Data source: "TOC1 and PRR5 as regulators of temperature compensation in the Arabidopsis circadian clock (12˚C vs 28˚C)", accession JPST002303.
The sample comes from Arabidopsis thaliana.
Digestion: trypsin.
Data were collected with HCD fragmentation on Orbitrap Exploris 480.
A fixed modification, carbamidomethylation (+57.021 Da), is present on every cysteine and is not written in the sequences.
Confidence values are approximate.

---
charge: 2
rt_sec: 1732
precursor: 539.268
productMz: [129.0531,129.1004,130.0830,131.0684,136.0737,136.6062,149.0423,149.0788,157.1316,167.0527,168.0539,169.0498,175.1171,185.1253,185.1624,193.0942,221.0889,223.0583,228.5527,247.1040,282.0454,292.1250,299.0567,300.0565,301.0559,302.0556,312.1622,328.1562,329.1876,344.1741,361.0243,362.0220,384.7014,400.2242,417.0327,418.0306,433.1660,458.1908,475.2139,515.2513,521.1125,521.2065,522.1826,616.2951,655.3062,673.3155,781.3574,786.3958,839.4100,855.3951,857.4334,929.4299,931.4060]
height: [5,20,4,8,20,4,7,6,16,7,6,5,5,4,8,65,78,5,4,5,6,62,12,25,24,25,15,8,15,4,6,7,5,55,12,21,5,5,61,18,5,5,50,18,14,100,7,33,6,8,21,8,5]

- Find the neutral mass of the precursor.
  1076.521 Da, from (m/z − 1.00728) × 2.

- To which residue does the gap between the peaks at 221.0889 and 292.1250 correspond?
  Observed difference: 71.0361. Matching residue: alanine (A). Residue mass: 71.0371.

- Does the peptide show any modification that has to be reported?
  The answer is no.

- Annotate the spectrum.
  y1 +R 175.1171
y3 +PG 329.1876
y4 +A 400.2242
y5 +D 515.2513
y6 +T 616.2951
y7 +G 673.3155
y8 +L 786.3958
y9 +A 857.4334
b2 +GY 221.0889
b3 +A 292.1250
y3-NH3 312.1622
y7-H2O 655.3062
y7-H2O 2+ 328.1562
y8-H2O 2+ 384.7014
a2 193.0942
internal-AL-CO 157.1316
internal-AL 185.1253
immonium Y 136.0737

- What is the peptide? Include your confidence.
  1. GYALGTDAPGR, probability 99%